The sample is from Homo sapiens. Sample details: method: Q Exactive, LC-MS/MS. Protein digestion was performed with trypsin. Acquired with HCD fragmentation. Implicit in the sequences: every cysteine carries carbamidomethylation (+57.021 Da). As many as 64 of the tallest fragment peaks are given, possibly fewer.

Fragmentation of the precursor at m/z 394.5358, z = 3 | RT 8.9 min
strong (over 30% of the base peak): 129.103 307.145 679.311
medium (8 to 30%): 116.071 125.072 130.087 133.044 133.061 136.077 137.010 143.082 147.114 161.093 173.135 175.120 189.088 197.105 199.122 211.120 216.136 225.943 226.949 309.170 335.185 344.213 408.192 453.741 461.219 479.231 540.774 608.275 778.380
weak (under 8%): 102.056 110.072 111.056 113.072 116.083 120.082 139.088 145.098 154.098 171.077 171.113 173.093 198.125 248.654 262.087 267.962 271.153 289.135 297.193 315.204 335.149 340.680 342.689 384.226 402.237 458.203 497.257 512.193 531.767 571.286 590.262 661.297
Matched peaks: 129.103 (y1-H2O), 679.311 (y6), 307.145 (y2), 778.380 (y7), 161.093 (a2), 147.114 (y1), 408.192 (y3), 479.231 (y4), 130.087 (y1-NH3), 608.275 (y5), 540.774 (y10^2), 189.088 (b2), 133.044 (immonium C(cam)), 453.741 (y8^2), 461.219 (y4-H2O), 402.237 (int. SSKV), 497.257 (y9^2), 297.193 (int. SKV-H2O), 289.135 (y2-H2O), 661.297 (y6-H2O), 590.262 (y5-H2O), 171.077 (b2-H2O), 315.204 (int. SKV), 531.767 (y10-H2O^2)
Peptide: TSSKVAQ(deam)ATCK (confidence 0.99)
Elemental formula: C47H84N14O19S
Share of listed intensity explained: 56%
Cleavages seen: 10 of 10
Protein: Hydroxymethylglutaryl-CoA lyase, mitochondrial (HMGCL, P35914)
Residues: 314-324
Organism: Homo sapiens
Neutral mass: 1180.586 Da
Residues whose order the peaks leave open: none